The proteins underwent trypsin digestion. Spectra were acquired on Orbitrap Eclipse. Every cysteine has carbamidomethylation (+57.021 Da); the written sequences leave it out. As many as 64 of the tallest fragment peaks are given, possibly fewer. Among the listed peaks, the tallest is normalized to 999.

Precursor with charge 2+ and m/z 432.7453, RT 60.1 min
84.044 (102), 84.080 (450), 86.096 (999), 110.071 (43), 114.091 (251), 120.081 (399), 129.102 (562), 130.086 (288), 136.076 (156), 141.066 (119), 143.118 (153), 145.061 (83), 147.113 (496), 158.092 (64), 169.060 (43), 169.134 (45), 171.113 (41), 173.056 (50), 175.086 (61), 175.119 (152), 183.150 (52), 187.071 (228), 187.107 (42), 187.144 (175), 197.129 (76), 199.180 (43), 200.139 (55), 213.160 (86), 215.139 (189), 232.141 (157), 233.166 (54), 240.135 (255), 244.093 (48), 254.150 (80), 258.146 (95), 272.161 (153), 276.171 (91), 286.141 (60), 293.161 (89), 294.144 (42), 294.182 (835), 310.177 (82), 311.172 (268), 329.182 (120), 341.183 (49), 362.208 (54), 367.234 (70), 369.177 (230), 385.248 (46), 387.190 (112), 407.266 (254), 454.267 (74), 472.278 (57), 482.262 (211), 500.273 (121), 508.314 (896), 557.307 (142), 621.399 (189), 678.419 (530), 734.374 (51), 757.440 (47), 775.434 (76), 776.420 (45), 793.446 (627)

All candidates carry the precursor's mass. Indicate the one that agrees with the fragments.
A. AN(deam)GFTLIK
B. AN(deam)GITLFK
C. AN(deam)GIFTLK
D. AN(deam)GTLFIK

The answer is B, AN(deam)GITLFK.

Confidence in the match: confident
Peak annotations: [(84.080, "imm(K-NH3)"), (86.096, "imm(L/I)"), (120.081, "imm(F)"), (129.102, "y1-H2O"), (130.086, "y1-NH3"), (143.118, "internal GI-CO"), (145.061, "internal N(deam)G-CO"), (147.113, "y1"), (169.060, "b2-H2O"), (171.113, "internal GI"), (173.056, "internal N(deam)G"), (187.071, "b2"), (187.144, "internal IT-CO"), (197.129, "internal IT-H2O"), (215.139, "internal IT"), (244.093, "b3"), (254.150, "internal GIT-H2O"), (272.161, "internal GIT"), (276.171, "y2-H2O"), (286.141, "internal N(deam)GI"), (294.182, "y2"), (362.208, "internal TLF"), (385.248, "internal GITL"), (387.190, "internal N(deam)GIT"), (407.266, "y3"), (508.314, "y4"), (621.399, "y5"), (678.419, "y6"), (775.434, "y7-H2O"), (776.420, "y7-NH3"), (793.446, "y7")]